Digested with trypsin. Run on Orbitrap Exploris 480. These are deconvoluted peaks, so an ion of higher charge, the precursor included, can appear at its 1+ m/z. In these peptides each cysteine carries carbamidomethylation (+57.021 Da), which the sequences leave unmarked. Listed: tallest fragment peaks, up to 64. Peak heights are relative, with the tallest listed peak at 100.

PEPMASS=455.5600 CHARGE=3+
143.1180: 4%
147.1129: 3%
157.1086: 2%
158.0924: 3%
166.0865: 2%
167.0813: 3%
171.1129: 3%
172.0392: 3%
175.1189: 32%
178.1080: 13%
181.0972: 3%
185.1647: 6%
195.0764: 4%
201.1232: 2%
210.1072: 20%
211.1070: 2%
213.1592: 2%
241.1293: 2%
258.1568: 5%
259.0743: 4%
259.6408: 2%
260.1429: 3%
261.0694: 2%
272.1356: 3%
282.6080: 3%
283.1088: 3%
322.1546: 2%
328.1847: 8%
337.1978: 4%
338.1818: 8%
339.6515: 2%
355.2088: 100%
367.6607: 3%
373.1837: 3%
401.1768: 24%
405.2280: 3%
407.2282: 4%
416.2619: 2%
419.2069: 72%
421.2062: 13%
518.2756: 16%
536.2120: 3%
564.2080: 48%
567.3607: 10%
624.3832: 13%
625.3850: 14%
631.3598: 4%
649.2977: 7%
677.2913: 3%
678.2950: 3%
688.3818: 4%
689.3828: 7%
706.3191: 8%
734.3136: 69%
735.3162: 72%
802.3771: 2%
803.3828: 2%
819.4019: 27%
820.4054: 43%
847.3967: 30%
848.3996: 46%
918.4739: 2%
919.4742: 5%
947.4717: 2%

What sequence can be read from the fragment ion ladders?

The precursor has m/z 455.5600 and charge 3+, which gives a neutral mass of 1363.658 Da.

Beginning at water plus a proton (19.018), read the y ions from the C-terminus:
y1 175.1189: +156.1011 = R
y2 322.1546: +147.0357 = M(+15.99)
y3 419.2069: +97.0523 = P
y4 518.2756: +99.0687 = V
y5 631.3598: +113.0842 = L/I
y6 688.3818: +57.0220 = G
From the last y ion to the intact peptide (MH+): 676.28 = residues not identified by this step

Reading from the N-terminal end, the b series starts at a proton (1.007):
b2 272.1356: +271.1283 = maybe D + R; order not shown
b3 401.1768: +129.0412 = E
b4 564.2080: +163.0312 = M(+31.99)
b5 677.2913: +113.0833 = L/I
b6 734.3136: +57.0223 = G
b7 847.3967: +113.0831 = L/I

These steps get as far as [gap 271.1283]EM(+31.99)LGLVPM(+15.99)R, leaving the gaps open. Read L as L or I.

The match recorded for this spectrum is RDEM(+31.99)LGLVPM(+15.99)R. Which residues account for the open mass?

RD accounts for the 271.1283 gap (calc. 271.128).
The whole peptide comes to 1363.659 Da, against 1363.658 measured.

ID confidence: 90%
Fragment ions: 355.21 is y3-CH4SO, 419.21 is y3, 734.31 is b6, 564.21 is b4, 175.12 is y1, 847.40 is b7, 819.40 is a7, 401.18 is b3, 210.11 is y3++, 518.28 is y4, 624.38 is y6-CH4SO, 178.11 is y3-CH4SO++, 567.36 is y5-CH4SO, 706.32 is a6, 649.30 is a5, 185.16 is int(LV-CO), 258.16 is y2-CH4SO, 143.12 is int(LG-CO), 688.38 is y6, 631.36 is y5, 367.66 is b6++, 272.14 is b2, 282.61 is b4++, 373.18 is a3, 536.21 is a4, 677.29 is b5, 158.09 is y1-NH3, 171.11 is int(LG), 259.64 is y4++, 947.47 is y8-NH3, 157.11 is y1-H2O, 322.15 is y2, 213.16 is int(LV)